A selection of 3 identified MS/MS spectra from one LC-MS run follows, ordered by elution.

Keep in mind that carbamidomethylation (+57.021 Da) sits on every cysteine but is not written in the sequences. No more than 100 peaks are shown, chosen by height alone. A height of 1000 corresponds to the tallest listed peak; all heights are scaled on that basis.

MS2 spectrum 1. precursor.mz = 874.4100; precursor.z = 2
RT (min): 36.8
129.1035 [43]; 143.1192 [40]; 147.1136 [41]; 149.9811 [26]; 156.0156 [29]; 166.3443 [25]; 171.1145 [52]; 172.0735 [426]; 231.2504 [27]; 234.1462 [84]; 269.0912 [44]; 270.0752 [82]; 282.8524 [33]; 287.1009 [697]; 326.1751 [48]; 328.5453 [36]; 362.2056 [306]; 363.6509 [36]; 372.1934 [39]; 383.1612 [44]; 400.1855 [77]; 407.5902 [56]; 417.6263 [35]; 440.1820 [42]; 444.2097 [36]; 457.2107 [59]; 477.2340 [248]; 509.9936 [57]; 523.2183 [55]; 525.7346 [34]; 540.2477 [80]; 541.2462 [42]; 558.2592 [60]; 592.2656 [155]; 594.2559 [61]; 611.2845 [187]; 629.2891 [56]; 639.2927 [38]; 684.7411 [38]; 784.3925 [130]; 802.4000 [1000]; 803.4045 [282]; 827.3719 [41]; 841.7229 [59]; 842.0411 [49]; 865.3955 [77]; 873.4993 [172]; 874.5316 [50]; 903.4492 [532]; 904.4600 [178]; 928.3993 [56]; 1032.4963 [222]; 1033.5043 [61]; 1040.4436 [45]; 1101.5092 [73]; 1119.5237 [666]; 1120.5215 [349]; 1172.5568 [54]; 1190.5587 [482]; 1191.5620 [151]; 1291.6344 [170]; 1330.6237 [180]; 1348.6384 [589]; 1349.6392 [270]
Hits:
#1 NGDLGTASETPLDDGASK (prob. 0.99)
Modified residues: none | Calculated mass: 1746.7908 Da | Species: Homo sapiens
Peak assignments:
mz,ion
129.1035,y1-H2O
143.1192,internal-LG-CO
147.1136,y1
171.1145,internal-LG
172.0735,b2
234.1462,y2
269.0912,b3-H2O
270.0752,b3-NH3
287.1009,b3
326.1751,internal-PLD
362.2056,y4
372.1934,a4
383.1612,b4-NH3
400.1855,b4
440.1820,b5-NH3
457.2107,b5
477.2340,y5
540.2477,b6-H2O
541.2462,b6-H2O M+1
558.2592,b6
592.2656,y6
611.2845,b7-H2O
629.2891,b7
784.3925,y8-H2O
802.4000,y8
803.4045,y8 M+1
865.3955,prec-H2O++
903.4492,y9
904.4600,y9 M+1
928.3993,b10-H2O
1032.4963,y10
1033.5043,y10 M+1
1101.5092,y11-H2O
1119.5237,y11
1120.5215,y11 M+1
1172.5568,y12-H2O
1190.5587,y12
1191.5620,y12 M+1
1330.6237,y14-H2O
1348.6384,y14
1349.6392,y14 M+1

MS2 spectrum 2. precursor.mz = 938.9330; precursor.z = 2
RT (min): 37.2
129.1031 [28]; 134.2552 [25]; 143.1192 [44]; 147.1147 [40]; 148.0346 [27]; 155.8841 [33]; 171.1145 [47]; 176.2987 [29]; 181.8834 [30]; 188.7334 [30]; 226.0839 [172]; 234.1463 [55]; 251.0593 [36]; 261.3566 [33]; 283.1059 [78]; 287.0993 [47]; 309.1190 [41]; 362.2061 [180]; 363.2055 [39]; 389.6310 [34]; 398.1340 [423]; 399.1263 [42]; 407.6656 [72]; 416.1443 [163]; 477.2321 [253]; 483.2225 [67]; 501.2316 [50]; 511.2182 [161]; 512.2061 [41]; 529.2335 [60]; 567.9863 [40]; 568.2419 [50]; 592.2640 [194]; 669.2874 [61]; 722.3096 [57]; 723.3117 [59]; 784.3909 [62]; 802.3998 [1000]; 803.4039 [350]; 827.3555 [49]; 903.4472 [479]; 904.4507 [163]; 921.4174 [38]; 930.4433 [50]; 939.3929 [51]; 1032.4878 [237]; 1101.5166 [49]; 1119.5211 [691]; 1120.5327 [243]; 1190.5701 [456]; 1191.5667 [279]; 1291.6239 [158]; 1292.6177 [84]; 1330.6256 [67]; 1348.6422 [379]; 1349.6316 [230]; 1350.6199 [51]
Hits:
#1 ENGDLGTASETPLDDGASK (prob. 0.99)
Modified residues: none | Calculated mass: 1875.8334 Da | Species: Homo sapiens
Peak assignments:
mz,ion
129.1031,y1-H2O
143.1192,internal-LG-CO
147.1147,y1
171.1145,internal-LG
226.0839,b2-H2O
234.1463,y2
283.1059,b3-H2O
287.0993,internal-NGD
362.2061,y4
398.1340,b4-H2O
416.1443,b4
477.2321,y5
501.2316,a5
511.2182,b5-H2O
512.2061,b5-NH3
529.2335,b5
568.2419,b6-H2O
592.2640,y6
669.2874,b7-H2O
784.3909,y8-H2O
802.3998,y8
803.4039,y8 M+1
827.3555,b9-H2O
903.4472,y9
904.4507,y9 M+1
1032.4878,y10
1101.5166,y11-H2O
1119.5211,y11
1120.5327,y11 M+1
1190.5701,y12
1191.5667,y12 M+1
1291.6239,y13
1292.6177,y13 M+1
1330.6256,y14-H2O
1348.6422,y14

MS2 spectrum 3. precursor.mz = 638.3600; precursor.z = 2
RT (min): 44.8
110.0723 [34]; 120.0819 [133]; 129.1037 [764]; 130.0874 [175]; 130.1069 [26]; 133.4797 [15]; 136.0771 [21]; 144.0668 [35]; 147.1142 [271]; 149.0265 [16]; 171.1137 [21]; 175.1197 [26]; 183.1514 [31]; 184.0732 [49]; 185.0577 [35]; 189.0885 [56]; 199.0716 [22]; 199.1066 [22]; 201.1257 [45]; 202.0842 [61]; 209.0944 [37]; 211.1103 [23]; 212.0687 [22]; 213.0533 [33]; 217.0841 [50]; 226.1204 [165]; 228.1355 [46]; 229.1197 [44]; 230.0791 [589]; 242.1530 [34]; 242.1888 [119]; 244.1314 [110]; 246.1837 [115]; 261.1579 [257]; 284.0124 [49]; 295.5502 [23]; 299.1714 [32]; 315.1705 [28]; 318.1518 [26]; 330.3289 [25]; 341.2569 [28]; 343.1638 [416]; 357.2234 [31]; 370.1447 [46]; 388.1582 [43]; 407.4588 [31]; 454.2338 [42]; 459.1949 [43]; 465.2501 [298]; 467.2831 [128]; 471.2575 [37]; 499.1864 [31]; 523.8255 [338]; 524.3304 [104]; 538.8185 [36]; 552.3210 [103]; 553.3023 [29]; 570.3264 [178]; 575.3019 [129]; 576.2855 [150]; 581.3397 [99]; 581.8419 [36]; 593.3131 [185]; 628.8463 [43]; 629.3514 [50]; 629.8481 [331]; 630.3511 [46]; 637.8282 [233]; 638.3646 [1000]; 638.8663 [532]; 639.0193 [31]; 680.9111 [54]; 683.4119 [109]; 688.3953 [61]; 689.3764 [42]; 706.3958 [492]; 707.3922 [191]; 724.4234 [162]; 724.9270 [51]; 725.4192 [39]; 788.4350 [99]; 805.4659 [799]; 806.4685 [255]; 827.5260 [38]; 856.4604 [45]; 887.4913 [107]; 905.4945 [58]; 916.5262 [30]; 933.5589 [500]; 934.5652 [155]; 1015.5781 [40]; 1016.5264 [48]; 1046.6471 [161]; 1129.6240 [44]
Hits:
#1 [+43.0058]-GEIKVLQGFNK (prob. 0.99)
Modified residues: carbamylation on the N-terminus | Calculated mass: 1274.6983 Da | Species: Homo sapiens
Peak assignments:
mz,ion
120.0819,Imm-F
129.1037,y1-H2O
130.0874,y1-NH3
130.1069,y1-H2O M+1
147.1142,y1
202.0842,a2
212.0687,b2-H2O
230.0791,b2
242.1530,internal-LQ
242.1888,internal-IK
244.1314,y2-NH3
261.1579,y2
299.1714,internal-LQG
315.1705,a3
341.2569,internal-IKV
343.1638,b3
454.2338,b4-NH3
465.2501,y4
467.2831,y8++
471.2575,b4
523.8255,y9++
524.3304,y9++ M+1
552.3210,b5-H2O
553.3023,b5-NH3
570.3264,b5
576.2855,y5-NH3
593.3131,y5
629.3514,prec-H2O++
629.8481,prec-NH3++
630.3511,prec-NH3++ M+1
638.3646,prec++
638.8663,prec++ M+1
683.4119,b6
706.3958,y6
788.4350,y7-NH3
805.4659,y7
806.4685,y7 M+1
916.5262,y8-NH3
933.5589,y8
934.5652,y8 M+1
1046.6471,y9

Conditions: The sample was prepared from Homo sapiens. Tandem mass spectra were obtained by HCD.